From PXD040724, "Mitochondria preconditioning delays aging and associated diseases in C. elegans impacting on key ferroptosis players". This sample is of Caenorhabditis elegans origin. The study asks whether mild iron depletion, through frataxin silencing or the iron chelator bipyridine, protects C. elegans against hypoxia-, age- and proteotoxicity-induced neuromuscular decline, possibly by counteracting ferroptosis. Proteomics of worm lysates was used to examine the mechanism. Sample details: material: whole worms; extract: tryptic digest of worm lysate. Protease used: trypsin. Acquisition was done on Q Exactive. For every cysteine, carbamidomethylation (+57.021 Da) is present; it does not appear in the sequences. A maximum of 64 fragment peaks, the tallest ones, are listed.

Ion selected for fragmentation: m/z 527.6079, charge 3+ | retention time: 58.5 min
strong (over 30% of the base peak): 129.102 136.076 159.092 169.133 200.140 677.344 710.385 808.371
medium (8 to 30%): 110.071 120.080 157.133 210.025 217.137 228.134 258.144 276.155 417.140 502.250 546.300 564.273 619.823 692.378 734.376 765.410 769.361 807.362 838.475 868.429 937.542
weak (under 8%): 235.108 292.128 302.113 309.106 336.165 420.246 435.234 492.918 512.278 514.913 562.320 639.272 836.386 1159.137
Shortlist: {"NIDDWVKPTHVEK": "99%"}
Modified residues: none
Molecular formula: C71H109N19O22
Mass error: +1.5 ppm
Matched intensity: 59%
Order not shown by the fragments: N1-I2, P8-T9, H10-V11, E12-K13
Annotated peaks:
immonium H: 110.071
y1-H2O: 129.102
immonium W: 159.092
a2: 200.140
b2: 228.134
y2-H2O: 258.144
y2: 276.155
int DW: 302.113
int PTH: 336.165
int DDW: 417.140
int PTHV: 435.234
y4: 512.278
y9 2+: 562.320
int PTHVE: 564.273
y10 2+: 619.823
y11 2+: 677.344
y6-H2O: 692.378
y6: 710.385
y7: 838.475
y8: 937.542